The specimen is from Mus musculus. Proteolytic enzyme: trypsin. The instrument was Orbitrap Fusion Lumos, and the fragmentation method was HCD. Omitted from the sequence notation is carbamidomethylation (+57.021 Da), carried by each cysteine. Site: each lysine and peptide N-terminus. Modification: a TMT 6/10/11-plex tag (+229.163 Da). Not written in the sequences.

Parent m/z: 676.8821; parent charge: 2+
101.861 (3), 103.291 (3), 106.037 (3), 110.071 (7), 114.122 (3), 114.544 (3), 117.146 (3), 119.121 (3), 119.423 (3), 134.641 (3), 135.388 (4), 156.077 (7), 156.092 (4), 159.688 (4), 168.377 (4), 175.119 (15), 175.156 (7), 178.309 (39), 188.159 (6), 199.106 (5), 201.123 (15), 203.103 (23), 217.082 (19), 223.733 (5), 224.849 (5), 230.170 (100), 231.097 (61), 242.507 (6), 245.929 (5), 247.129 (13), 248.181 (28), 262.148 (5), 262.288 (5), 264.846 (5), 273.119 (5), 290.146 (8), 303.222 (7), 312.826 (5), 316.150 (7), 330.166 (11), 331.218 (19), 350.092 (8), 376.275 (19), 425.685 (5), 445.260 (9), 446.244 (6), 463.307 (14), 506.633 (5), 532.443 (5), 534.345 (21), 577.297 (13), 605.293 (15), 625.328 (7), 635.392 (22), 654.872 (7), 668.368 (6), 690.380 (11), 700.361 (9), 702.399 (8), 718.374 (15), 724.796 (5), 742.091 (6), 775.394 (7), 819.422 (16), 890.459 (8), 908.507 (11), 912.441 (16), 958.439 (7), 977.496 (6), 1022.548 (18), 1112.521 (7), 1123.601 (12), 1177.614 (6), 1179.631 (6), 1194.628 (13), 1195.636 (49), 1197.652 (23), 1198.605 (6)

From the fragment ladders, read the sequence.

Neutral precursor mass: 1351.750 Da, from m/z 676.8821 at charge 2+.

y series, read from the C-terminus, beginning at water plus a proton (19.018):
y1 376.275: +357.257 = K(+229.16)
y2 463.307: +87.032 = S
y3 534.345: +71.038 = A
y4 635.392: +101.047 = T
y6 908.507: +273.115 = a mass that would fit C(+57.02) + L/I, or S + W
y7 1022.548: +114.041 = N
The gap from the last y ion to the whole peptide (MH+) is 330.21, which corresponds to T with the terminal +229.16

Series: b; read from: N-terminus; start: a proton (1.007):
b1 331.218: +330.211 = T with the terminal +229.16
b2 445.260: +114.042 = N
b3 605.293: +160.033 = C(+57.02)
b4 718.374: +113.081 = L/I
b5 819.422: +101.048 = T
b6 890.459: +71.037 = A
b7 977.496: +87.037 = S
What is left from the last b ion to MH+ less water: 357.25 = K(+229.16)

The matched peptide is TNCLTASK, calculated mass 1351.754 Da. Note that the steps do not separate L from I.

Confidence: almost certain, 99%
Annotated peaks: 230.170 -> whole tag; 635.392 -> y4; 534.345 -> y3; 376.275 -> y1; 331.218 -> b1; 1022.548 -> y7; 819.422 -> b5; 718.374 -> b4; 605.293 -> b3; 463.307 -> y2; 577.297 -> a3; 908.507 -> y6; 690.380 -> a4; 700.361 -> b4-18; 445.260 -> b2; 890.459 -> b6; 303.222 -> a1; 977.496 -> b7; 446.244 -> y6-17^2; 668.368 -> p-17^2